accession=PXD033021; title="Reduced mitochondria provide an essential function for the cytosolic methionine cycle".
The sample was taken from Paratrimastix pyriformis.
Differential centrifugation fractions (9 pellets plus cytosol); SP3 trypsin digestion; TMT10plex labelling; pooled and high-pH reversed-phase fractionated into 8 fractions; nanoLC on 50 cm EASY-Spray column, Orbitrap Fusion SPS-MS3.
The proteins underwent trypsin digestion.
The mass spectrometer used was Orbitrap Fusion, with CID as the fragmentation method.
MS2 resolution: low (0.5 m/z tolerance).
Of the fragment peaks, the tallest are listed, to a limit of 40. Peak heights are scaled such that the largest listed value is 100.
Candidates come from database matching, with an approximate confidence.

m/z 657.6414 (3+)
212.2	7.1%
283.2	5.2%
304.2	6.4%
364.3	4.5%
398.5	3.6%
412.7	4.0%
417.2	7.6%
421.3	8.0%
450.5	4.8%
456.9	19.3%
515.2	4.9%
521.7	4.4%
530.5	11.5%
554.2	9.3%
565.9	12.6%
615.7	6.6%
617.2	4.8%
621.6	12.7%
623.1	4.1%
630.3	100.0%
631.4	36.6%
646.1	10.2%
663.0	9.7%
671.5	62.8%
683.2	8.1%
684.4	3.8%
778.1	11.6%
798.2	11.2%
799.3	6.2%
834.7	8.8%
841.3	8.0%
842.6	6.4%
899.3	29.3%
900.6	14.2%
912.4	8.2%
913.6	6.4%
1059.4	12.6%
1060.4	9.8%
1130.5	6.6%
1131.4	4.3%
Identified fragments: y2 at 304.2 | y3 at 417.2 | y4 at 554.2 | y5 at 683.2 | y6 at 798.2 | y8 at 1059.4 | y8++ at 530.5 | y9 at 1130.5 | y9++ at 565.9 | y11++ at 671.5 | b3 at 515.2 | b4 at 630.3 | b6 at 841.3 | b7 at 912.4 | b7++ at 456.9 | b12++ at 778.1 | b13++ at 834.7 | y7 or b14++ at 899.3 | b4 isotope at 631.4 | y5 isotope at 684.4 | y6 isotope at 799.3 | y8 isotope at 1060.4 | y9 isotope at 1131.4
Hits: {"(+229.16)-SPTDPNAC(+57.02)TDEHIER": "secure"}
Modified residues: a TMT 6/10/11-plex tag on the N-terminus and carbamidomethylation on C8
Molecular formula: C77[13C]4H128N23[15N]O31S
Calculated mass: 1969.9003 Da
Precursor mass error: +1.1 ppm
Protein: Rho family small GTPase (PAPYR_1929, A0ABQ8URM4)
Protein positions: 121-135
Protein's organism: Paratrimastix pyriformis
Observed mass: 1969.902 Da